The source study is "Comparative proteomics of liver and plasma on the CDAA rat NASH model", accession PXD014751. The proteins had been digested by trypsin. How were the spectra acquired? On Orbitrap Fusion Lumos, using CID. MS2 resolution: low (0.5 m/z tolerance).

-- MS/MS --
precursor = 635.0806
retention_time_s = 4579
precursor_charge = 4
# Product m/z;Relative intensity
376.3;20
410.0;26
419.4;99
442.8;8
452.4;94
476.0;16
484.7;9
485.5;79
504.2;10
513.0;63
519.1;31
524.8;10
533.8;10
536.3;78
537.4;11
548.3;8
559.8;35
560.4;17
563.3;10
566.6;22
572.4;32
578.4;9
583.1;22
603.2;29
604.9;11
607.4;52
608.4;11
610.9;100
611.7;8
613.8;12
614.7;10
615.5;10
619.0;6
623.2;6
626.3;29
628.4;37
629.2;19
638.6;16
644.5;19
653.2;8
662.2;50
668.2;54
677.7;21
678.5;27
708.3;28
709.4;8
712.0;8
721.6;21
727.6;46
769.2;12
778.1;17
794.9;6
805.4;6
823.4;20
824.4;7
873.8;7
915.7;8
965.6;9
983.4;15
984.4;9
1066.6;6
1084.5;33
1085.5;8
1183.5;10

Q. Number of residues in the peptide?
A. Residues: 17.

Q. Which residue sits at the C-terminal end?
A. K, that is, lysine.

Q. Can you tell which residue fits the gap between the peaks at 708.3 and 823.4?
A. Peak-to-peak difference 115.1; matches aspartate (D), residue mass 115.0.

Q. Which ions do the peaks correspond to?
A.
376.3 y1
419.4 b8³⁺
452.4 b9³⁺
485.5 b10³⁺
519.1 b11³⁺
536.3 y2
537.4 y2+i
559.8 b7²⁺
572.4 b12³⁺
603.2 y14³⁺
607.4 y3
608.4 y3+i
610.9 b13³⁺
628.4 b8²⁺
644.5 b2 or b14³⁺
668.2 b15³⁺
677.7 b9²⁺
708.3 y4
709.4 y4+i
721.6 b16³⁺
727.6 b10²⁺
778.1 b11²⁺
805.4 y5-H2O
823.4 y5
824.4 y5+i
915.7 b13²⁺
983.4 y6
984.4 y6+i
1066.6 y7-H2O
1084.5 y7
1085.5 y7+i
1183.5 y8

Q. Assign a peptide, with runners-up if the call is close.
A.
#1 (tmt)-K(tmt)GSGSNEHVVTC(cam)DTAC(cam)K(tmt)	0.99

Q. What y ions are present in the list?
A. y1, y2, y3, y4, y5, y6, y7, y8 and y14.

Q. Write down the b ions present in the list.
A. b7, b8, b9, b10, b11, b12, b13, b15 and b16.

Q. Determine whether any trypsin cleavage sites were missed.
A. The peptide has 1, after K1.

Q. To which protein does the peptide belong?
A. Transmembrane protein 214 (Tmem214, A1L1L2), residues 451 to 467.